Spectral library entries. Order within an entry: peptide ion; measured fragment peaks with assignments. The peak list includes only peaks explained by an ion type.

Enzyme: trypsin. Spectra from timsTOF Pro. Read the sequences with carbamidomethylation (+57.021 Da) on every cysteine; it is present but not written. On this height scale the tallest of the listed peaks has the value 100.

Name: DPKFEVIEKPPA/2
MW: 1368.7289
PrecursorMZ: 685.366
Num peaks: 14
284.159 100 y3
373.222 41 internal-PKF
412.251 39 y4
488.250 45 b4
534.796 58 b9-H2O 2+
579.330 62 y10 2+
617.294 5 b5
618.852 50 y11-H2O 2+
627.861 75 y11 2+
654.380 24 y6
676.355 49 parent-H2O 2+
676.862 62 parent-NH3 2+
753.445 74 y7
829.453 68 b7
Conf.: 98%

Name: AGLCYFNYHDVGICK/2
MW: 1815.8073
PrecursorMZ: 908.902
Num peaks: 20
403.194 24 y3-NH3
420.224 23 y3
477.255 18 y4
576.327 14 y5
691.347 17 y6
712.303 10 b6
779.317 20 y12-H2O 2+
788.329 26 y12 2+
828.396 37 y7
844.878 100 y13 2+
864.402 21 y14-H2O 2+
873.382 17 y14 2+
899.891 23 parent-H2O 2+
900.393 34 parent-NH3 2+
971.409 11 b8-H2O
1105.505 39 y9
1234.553 13 y10-H2O
1340.547 15 b11
1397.601 13 b12
1415.621 16 y11
Conf.: 99%